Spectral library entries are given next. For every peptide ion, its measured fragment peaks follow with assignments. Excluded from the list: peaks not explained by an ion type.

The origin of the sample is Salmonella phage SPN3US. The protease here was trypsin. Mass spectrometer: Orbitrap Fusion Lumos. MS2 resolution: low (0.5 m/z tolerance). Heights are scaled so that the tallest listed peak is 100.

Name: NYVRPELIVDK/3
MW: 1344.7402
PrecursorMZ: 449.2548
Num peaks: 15
129.12 38 y1-H2O
136.12 45 imm Y
147.12 63 y1
250.14 59 a2
262.16 79 y2
278.23 9 b2
361.24 71 y3
362.20 12 y3 13C
407.22 11 y7++
474.35 36 y4
485.39 49 y8++
534.92 100 y9++
587.51 8 y5
616.37 18 y10++
813.51 19 y7
Confidence: 99%

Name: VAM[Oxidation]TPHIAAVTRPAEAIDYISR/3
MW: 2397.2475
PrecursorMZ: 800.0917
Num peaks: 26
110.06 21 imm H
136.13 14 imm Y
143.21 12 a2
157.17 6 y1-H2O
171.10 20 b2
175.08 18 y1
245.08 8 y2-NH3
300.17 8 b3-H2O
318.14 14 b3
358.25 13 y3-NH3
538.28 40 y4
539.30 12 y4 13C
628.52 25 y17+++
696.67 10 y12++
743.55 12 y20+++
746.11 16 y13++
781.60 20 y14++ or b15++
794.36 11 prec-H2O+++
816.78 31 y15++ or b16++
873.66 56 y16++ or b17++
930.88 7 b18++
942.44 19 y17++
991.01 100 y18++
1041.26 29 y19++
1134.50 10 y10
1135.52 7 y10 13C
Confidence: 99%

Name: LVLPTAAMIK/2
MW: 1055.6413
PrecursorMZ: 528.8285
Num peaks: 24
104.19 9 imm M
129.17 11 y1-H2O
147.18 5 y1
185.27 78 a2
213.26 90 b2
260.31 5 y2
308.30 4 b3-H2O
326.28 7 b3
366.33 52 y7++
391.29 7 y3
422.84 12 y8++
462.33 6 y4
472.28 19 y9++
519.85 25 prec-H2O++
533.31 9 y5
634.38 15 y6
713.43 7 y7-H2O
714.35 10 y7-NH3
731.42 100 y7
732.43 8 y7 13C
826.47 4 y8-H2O
844.49 39 y8
845.42 4 y8 13C
943.40 38 y9
Confidence: 99%

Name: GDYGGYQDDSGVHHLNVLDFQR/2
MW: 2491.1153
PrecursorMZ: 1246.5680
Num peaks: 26
110.19 10 imm H
120.16 4 imm F
136.06 24 imm Y
158.10 4 y1-NH3
175.08 37 y1
286.15 6 y2-NH3
303.16 6 y2
393.10 6 b4
422.20 5 a5
433.20 8 y3-NH3
450.19 100 y3
451.20 42 y3 13C
548.23 6 y4-NH3
565.21 20 y4
585.26 12 a6
613.14 8 b6
678.35 22 y5
723.24 6 b7-H2O
761.54 18 y13++
777.39 10 y6
778.31 6 y6 13C
874.45 6 y7-NH3
891.35 25 y7
1004.48 22 y8
1141.63 24 y9
1278.60 11 y10
Confidence: 99%

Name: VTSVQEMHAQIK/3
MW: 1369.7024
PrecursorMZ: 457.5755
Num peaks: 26
110.16 17 imm H
147.07 45 y1
173.05 100 a2
201.13 42 b2
230.20 8 y4++
242.24 7 y2-H2O
260.27 28 y2 or a3
270.12 36 b3-H2O
388.28 16 y3 or b7++
428.72 9 y7++
441.28 7 y4-H2O
492.65 28 y8++ or b9++
533.25 7 y9-H2O++
542.32 38 y9++
547.25 6 b10-H2O++
585.78 39 y10++
596.31 48 y5
636.34 16 y11++
710.36 15 y6-NH3
727.39 45 y6
838.37 25 y7-H2O
856.38 81 y7
857.34 20 y7 13C
984.44 65 y8
985.49 13 y8 13C
1083.64 7 y9
Confidence: 99%

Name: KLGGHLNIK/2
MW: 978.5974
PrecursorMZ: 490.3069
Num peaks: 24
110.21 8 imm H
129.19 100 y1-H2O
147.20 25 y1
214.25 6 a2
224.23 8 b2-H2O
242.32 12 b2
244.18 37 y4++
260.25 10 y2
338.30 5 b4-H2O
357.24 8 y3-NH3
374.23 29 y3
375.25 10 y3 13C
426.31 14 y8++
487.45 10 y4
493.30 5 b5
589.31 7 b6-NH3
624.30 6 y5
681.35 6 y6
703.36 10 b7-NH3
720.43 14 b7
738.42 61 y7
739.32 13 y7 13C
833.48 11 b8
851.49 38 y8
Confidence: 99%